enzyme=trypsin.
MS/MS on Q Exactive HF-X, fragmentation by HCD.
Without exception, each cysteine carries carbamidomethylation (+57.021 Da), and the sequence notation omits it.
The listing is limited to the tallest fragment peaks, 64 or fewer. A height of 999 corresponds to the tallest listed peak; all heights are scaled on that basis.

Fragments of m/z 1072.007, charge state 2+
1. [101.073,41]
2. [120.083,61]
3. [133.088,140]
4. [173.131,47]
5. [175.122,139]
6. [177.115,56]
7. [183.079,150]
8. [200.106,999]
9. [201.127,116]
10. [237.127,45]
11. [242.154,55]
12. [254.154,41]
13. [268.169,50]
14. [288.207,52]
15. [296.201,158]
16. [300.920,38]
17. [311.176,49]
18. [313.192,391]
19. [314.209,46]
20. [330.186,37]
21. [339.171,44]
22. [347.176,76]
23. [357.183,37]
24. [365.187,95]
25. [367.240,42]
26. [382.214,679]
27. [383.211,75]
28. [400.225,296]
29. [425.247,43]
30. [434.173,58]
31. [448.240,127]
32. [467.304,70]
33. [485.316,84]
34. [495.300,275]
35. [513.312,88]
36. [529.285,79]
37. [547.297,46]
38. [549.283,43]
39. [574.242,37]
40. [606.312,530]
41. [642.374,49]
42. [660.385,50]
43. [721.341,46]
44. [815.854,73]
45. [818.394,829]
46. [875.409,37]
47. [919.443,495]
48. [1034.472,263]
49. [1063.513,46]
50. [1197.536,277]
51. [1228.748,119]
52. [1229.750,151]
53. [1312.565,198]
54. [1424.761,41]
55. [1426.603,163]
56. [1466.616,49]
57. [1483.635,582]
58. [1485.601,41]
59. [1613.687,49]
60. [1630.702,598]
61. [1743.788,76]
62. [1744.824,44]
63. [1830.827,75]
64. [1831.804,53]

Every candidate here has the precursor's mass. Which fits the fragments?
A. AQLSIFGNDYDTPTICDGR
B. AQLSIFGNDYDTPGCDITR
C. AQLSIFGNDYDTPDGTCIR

Best fit: C

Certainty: 0.99
Peak identities: imm(Q) 101.07, imm(F) 120.08, internal-LS-CO 173.13, y1 175.12, b2-NH3 183.08, b2 200.11, internal-LS 201.13, internal-QL 242.15, y2 288.21, b3 313.19, b4-H2O 382.21, b4 400.23, internal-FGND 434.17, y3 448.24, a5 485.32, b5-H2O 495.30, b5 513.31, y5 606.31, b6-H2O 642.37, b6 660.39, y6 721.34, y14^2+ 815.85, y7 818.39, y8 919.44, y9 1034.47, y10 1197.54, y11 1312.57, y12 1426.60, y13-NH3 1466.62, y13 1483.64, y14-NH3 1613.69, y14 1630.70, y15 1743.79, y16 1830.83